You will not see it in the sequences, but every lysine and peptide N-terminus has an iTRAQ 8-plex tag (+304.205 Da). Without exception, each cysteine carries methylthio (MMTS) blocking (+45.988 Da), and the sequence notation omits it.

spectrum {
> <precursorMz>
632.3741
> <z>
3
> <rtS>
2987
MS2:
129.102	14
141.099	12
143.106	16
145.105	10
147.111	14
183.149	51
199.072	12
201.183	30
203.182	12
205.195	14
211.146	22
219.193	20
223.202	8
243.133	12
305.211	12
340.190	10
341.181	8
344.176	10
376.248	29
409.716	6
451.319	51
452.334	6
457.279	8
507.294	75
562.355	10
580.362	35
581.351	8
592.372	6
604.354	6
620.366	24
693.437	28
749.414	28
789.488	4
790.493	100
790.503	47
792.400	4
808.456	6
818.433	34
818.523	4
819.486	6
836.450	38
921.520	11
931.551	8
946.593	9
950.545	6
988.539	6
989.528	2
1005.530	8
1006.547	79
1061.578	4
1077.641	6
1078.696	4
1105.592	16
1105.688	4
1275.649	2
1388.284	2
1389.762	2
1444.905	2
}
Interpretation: AMLESIGVPLEK
Estimated confidence: 99%
Mods: only the fixed ones
Elemental formula: C71[13C]14H147N19[15N]2O24S
Monoisotopic mass: 1894.1059 Da
Mass error: -2.9 ppm
Intensity explained: 64%
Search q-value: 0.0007
Order not fixed by the main ion series: none
Interpreted peaks:
ion	m/z
PL-CO internal	183.15
PL internal	211.15
LE internal	243.13
tag ion	305.21
b1	376.25
y1	451.32
b2	507.29
y2-H2O	562.36
y2	580.36
a3	592.37
b3	620.37
y3	693.44
b4	749.41
y4	790.49
a5	808.46
b5-H2O	818.43
b5	836.45
y6	946.59
b7-H2O	988.54
b7	1006.55

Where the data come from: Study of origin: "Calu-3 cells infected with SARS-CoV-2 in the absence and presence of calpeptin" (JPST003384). Origin (species): Homo sapiens. The study examines how the proteome of the human lung adenocarcinoma cell line Calu-3 changes on SARS-CoV-2 infection. Infection was done with and without calpeptin, a cysteine protease inhibitor that acts on the viral protease Mpro and on host cathepsin L and calpain. Each sample was fractionated, apparently by cation exchange, and the fractions were analysed by LC-MS/MS. Experimental condition: strain: Calu-3; material: cells. Proteolytic enzyme: trypsin. The mass spectrometer was TripleTOF 5600.